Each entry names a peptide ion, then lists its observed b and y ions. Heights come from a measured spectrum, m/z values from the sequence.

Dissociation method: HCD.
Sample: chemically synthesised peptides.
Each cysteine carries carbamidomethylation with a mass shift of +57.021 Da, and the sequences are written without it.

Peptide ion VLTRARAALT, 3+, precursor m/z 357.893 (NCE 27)
120.066 [35.0] y1
213.160 [4.0] b2
349.227 [5.0] b6^2+
379.735 [6.0] y7^2+
384.746 [6.0] b7^2+
420.264 [58.0] b8^2+
430.259 [54.0] y8^2+
476.806 [45.0] b9^2+
486.801 [100.0] y9^2+
602.362 [4.0] y6
839.521 [2.0] b8

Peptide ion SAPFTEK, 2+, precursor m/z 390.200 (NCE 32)
147.113 [32.0] y1
159.076 [40.0] b2
276.155 [19.0] y2
311.166 [100.0] y5^2+
377.203 [61.0] y3
524.271 [75.0] y4
621.324 [73.0] y5

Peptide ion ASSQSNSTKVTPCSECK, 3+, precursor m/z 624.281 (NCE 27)
159.076 [20.0] b2
307.143 [6.0] y2
374.167 [4.0] b4
390.654 [30.0] y6^2+
441.178 [7.0] y7^2+
446.212 [2.0] b9^2+
495.746 [3.0] b10^2+
523.218 [5.0] y4
546.270 [9.0] b11^2+
554.760 [3.0] y9^2+
605.284 [5.0] y10^2+
648.800 [10.0] y11^2+
683.249 [4.0] y5
705.821 [23.0] y12^2+
749.337 [92.0] y13^2+
780.302 [65.0] y6
813.367 [29.0] y14^2+
856.883 [100.0] y15^2+
881.349 [19.0] y7
891.417 [7.0] b9
900.399 [29.0] y16^2+
980.418 [6.0] y8
990.485 [3.0] b10
1091.533 [6.0] b11

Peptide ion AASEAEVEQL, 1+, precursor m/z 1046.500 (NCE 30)
143.081 [8.0] b2
230.114 [12.0] b3
260.160 [30.0] y2
359.156 [36.0] b4
430.193 [37.0] b5
559.236 [100.0] b6
658.304 [56.0] b7
787.347 [17.0] b8